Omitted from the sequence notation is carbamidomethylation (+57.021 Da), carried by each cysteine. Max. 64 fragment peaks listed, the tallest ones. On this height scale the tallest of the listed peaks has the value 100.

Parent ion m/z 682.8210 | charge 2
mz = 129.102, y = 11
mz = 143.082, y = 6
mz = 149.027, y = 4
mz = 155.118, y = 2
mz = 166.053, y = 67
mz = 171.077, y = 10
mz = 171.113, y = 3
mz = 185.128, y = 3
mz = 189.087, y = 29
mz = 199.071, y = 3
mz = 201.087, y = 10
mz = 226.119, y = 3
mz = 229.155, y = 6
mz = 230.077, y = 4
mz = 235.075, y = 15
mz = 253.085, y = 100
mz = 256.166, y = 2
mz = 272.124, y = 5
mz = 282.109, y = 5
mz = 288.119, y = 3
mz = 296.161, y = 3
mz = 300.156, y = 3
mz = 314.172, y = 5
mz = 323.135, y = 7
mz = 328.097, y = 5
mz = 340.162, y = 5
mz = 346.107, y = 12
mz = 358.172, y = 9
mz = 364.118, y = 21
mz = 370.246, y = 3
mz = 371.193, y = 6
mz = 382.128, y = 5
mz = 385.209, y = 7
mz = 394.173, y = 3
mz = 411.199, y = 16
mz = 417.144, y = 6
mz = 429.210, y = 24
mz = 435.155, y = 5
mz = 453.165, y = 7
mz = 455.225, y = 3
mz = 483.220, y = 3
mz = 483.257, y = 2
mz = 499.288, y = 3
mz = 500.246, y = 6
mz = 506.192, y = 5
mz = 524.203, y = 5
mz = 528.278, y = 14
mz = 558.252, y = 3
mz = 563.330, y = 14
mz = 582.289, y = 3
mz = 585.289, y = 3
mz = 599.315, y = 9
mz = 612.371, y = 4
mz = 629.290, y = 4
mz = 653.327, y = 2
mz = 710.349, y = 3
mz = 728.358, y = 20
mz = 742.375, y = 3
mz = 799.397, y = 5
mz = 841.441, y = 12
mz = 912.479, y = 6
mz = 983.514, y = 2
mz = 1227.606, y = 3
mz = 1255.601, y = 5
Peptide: DNKAVAEIAAESM(ox) [0.99]
Modifications: oxidation on M13
Chemical formula: C55H93N15O23S
Calculated mass: 1363.6289 Da
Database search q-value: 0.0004
Protein: RRM domain-containing protein (nifk-1, Q22135)
Taxon: Caenorhabditis elegans
Termini: one end was not made by the enzyme
Matched peaks: AA internal (143.082); y1 (166.053); AV internal (171.113); IA internal (185.128); y2-CH4SO (189.087); AE internal (201.087); b2 (230.077); y2-H2O (235.075); y2 (253.085); IAA internal (256.166); AAE internal (272.124); AES internal (288.119); AEI-H2O internal (296.161); VAE internal (300.156); AEI internal (314.172); b3-H2O (340.162); b3 (358.172); y3-H2O (364.118); KAVA internal (370.246); AVAE internal (371.193); y3 (382.128); AEIA internal (385.209); b4-H2O (411.199); b4 (429.210); y4-H2O (435.155); y4 (453.165); b10-H2O++ (483.257); y5-H2O (506.192); y5 (524.203); b5 (528.278); b6-NH3 (582.289); b6 (599.315); b7-H2O (710.349); b7 (728.358); b8 (841.441); b9 (912.479); b10 (983.514)

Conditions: Sample organism: Caenorhabditis elegans. Recorded for this sample: strain: syp-4::ha(ie29); gfp::cosa-1(meIs8); genotype: HA-tagged SYP-4, GFP-tagged COSA-1; material: meiotic nuclei from germline; time: young adult (48 hours after L1); medium: peptone-enriched nematode growth medium with E. coli OP50; treatment: bait: anti-HA antibody (SYP-4::HA); extract: anti-HA immunoprecipitation, in-gel digestion. Enzyme used for proteolysis: chymotrypsin.